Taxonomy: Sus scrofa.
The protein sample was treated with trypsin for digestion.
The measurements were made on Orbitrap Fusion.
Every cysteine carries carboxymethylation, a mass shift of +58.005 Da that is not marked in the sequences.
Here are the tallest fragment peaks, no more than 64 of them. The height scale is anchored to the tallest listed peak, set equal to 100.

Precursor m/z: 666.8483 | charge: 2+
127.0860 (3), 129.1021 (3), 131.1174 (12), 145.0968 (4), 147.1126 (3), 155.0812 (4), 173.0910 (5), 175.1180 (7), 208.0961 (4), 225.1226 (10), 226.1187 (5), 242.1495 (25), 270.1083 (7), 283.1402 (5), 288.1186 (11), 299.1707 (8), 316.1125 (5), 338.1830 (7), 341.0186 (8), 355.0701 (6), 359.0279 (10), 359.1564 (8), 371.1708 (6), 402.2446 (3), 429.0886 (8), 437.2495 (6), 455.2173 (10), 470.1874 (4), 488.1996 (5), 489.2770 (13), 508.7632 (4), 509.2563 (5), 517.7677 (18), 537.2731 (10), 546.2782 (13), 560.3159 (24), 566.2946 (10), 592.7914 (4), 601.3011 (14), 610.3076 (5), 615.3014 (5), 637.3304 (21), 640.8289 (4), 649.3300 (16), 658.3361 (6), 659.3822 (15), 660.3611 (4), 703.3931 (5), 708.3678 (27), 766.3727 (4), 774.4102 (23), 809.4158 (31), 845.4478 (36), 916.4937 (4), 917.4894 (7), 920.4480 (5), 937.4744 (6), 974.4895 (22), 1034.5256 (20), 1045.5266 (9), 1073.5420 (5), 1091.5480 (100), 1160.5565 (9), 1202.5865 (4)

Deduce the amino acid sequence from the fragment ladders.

The precursor, m/z 666.8483 with charge state 2+, has neutral mass 1331.682 Da.

The y series is read from the C-terminus and starts from water plus a proton (19.018):
y1 175.1180: +156.1002 = R
y2 338.1830: +163.0650 = Y
y3 437.2495: +99.0665 = V
y4 566.2946: +129.0451 = E
y5 637.3304: +71.0358 = A
y6 708.3678: +71.0374 = A
y7 809.4158: +101.0480 = T
y8 937.4744: +128.0586 = Q
y9 1034.5256: +97.0512 = P
y10 1091.5480: +57.0224 = G
From the last y ion to the whole peptide (MH+): 241.14 = perhaps L/I + Q (order unknown)

Take a proton (1.007) as the start and read the b series from the N-terminus:
b2 242.1495: +241.1422 = perhaps L/I + Q (order unknown)
b3 299.1707: +57.0212 = G

That gives [241.1422 Da]GPQTAAEVYR; these steps do not settle the rest.

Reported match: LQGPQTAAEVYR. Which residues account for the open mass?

LQ weighs 241.143, for the gap of 241.1422.
Its calculated mass is 1331.683 Da, and the precursor gives 1331.682.

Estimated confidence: firm, 99%
Fragment annotation: internal-GP-CO 127.09, internal-GP 155.08, y1 175.12, b2-NH3 225.12, internal-PQ 226.12, b2 242.15, internal-QGP 283.14, b3 299.17, y2 338.18, y3 437.25, y9-H2O++ 508.76, y9-NH3++ 509.26, y9++ 517.77, y10-H2O++ 537.27, y10++ 546.28, y4 566.29, y11-H2O++ 601.30, y11++ 610.31, y5 637.33, parent-NH3++ 658.34, y6 708.37, y7 809.42, y8-NH3 920.45, y8 937.47, y9 1034.53, y10-H2O 1073.54, y10 1091.55, y11-NH3 1202.59
Probable co-eluting peptide: ATDAEADVASLNR, charge 2, m/z 666.82; its peaks: b2 173.09, b3 288.12, b4 359.16, y3 402.24, b5 488.20, y4 489.28, y5 560.32, y6 659.38, y7 774.41, y8 845.45, y9 974.49, y10 1045.53, y11 1160.56